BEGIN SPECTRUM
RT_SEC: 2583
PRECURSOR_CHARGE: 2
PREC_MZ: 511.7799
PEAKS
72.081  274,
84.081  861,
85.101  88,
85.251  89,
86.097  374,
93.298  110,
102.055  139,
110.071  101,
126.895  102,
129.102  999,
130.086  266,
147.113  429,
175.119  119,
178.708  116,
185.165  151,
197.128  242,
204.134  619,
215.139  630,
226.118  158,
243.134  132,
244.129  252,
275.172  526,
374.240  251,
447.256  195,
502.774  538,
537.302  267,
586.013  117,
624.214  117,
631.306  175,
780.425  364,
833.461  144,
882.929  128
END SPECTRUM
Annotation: y(1) at 147.113 | y(2) at 204.134 | y(3) at 275.172 | y(4) at 374.240 | y(5) at 537.302 | y(7) at 780.425 | y(8)++ at 447.256 | b(2) at 243.134 | y(1)-H2O at 129.102 | y(1)-NH3 at 130.086 | b(5)-H2O at 631.306 | a(1) at 102.055 | a(2) at 215.139 | prec-H2O++ at 502.774 | int DK at 244.129 | immonium V at 72.081 | immonium K-NH3 at 84.081 | immonium L/I at 86.097
Possible peptides:
1. ELDKYVAGK - 99%
Modified residues: none; Mass error: +0.8 ppm; Measured neutral mass: 1021.545 Da; Order taken from the database: D3-K4

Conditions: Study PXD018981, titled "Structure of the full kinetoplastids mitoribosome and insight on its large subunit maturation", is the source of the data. Organisms in this study: Leishmania tarentolae and Trypanosoma cruzi cruzi. The digest was prepared with trypsin. MS instrument: Q Exactive.